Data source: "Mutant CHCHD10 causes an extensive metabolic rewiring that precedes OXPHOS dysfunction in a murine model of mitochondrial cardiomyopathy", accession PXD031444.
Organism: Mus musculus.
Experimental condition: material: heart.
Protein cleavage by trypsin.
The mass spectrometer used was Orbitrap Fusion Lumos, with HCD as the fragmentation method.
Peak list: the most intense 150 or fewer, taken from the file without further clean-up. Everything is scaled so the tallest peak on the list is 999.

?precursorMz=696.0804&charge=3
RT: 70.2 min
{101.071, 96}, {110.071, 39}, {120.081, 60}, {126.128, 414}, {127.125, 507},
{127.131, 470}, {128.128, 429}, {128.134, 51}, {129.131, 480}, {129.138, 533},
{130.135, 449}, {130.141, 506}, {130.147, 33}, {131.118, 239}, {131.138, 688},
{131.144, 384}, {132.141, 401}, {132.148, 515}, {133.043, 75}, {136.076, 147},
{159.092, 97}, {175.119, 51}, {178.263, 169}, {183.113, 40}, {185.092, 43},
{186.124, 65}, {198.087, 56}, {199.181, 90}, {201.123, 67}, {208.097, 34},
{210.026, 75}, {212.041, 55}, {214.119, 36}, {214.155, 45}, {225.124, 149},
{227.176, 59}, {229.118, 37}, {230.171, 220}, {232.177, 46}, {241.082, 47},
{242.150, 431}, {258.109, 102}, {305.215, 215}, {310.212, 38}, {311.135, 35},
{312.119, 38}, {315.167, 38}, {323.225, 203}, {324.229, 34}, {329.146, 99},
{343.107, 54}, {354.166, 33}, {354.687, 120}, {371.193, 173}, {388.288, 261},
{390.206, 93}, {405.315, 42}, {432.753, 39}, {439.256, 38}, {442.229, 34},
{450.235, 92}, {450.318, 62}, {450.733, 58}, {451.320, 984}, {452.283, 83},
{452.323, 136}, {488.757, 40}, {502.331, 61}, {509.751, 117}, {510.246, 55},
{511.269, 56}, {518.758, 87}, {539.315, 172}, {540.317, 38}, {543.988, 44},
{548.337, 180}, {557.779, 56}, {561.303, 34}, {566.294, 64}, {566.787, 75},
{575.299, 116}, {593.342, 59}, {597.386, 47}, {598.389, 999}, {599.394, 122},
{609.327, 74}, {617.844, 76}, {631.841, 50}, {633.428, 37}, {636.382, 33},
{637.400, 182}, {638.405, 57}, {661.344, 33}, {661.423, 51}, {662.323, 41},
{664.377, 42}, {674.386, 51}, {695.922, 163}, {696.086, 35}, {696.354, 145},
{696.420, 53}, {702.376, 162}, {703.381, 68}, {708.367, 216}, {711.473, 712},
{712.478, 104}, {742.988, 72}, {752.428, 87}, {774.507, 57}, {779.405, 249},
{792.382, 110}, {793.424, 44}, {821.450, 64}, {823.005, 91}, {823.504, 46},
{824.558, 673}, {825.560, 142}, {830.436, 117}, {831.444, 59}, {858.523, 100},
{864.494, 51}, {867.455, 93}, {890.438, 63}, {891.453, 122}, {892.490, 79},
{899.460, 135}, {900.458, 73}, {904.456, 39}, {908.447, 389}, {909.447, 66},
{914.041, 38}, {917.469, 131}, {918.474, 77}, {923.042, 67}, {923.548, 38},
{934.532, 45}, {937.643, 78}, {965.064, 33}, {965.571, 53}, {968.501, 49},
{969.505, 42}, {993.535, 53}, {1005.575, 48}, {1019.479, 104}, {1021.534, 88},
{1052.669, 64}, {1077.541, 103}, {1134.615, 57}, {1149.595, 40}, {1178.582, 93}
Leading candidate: LQEAC(+57.02)K(+304.21)DILLFK(+304.21)
Assignment confidence: 0.99
Calculated mass: 2085.2153 Da
Error: +1.9 ppm
Residues whose order the peaks leave open: L1-Q2
Ion assignments:
imm(Q)	101.071
imm(F)	120.081
reporter	126.128
reporter	127.125
reporter	127.131
reporter	128.128
reporter	128.134
reporter	129.131
reporter	129.138
reporter	130.135
reporter	130.141
reporter	130.147
reporter	131.138
reporter	131.144
reporter	132.141
reporter	132.148
imm(C(cam))	133.043
int. IL-CO	199.181
int. DI-CO	201.123
a2	214.155
b2-NH3	225.124
int. IL	227.176
int. DI	229.118
b2	242.150
int. QE	258.109
whole tag	305.215
int. QEA-H2O	311.135
int. QEA	329.146
b3-NH3	354.166
b3	371.193
b4	442.229
y1	451.320
y1 isotope	452.323
int. K(+304.21)D	548.337
b7-H2O++	566.294
b7-NH3++	566.787
b7++	575.299
int. C(+57.02)K(+304.21)	593.342
y2	598.389
y2 isotope	599.394
b8++	631.841
int. K(+304.21)DI	661.423
int. AC(+57.02)K(+304.21)	664.377
int. C(+57.02)K(+304.21)D	708.367
y3	711.473
y3 isotope	712.478
y7++	742.988
int. K(+304.21)DIL	774.507
int. AC(+57.02)K(+304.21)D	779.405
int. EAC(+57.02)K(+304.21)	793.424
int. C(+57.02)K(+304.21)DI	821.450
y8++	823.005
y8++ isotope	823.504
y4	824.558
y4 isotope	825.560
y9++	858.523
y10-H2O++	914.041
y10++	923.042
y10++ isotope	923.548
y5	937.643
y6	1052.669
b7	1149.595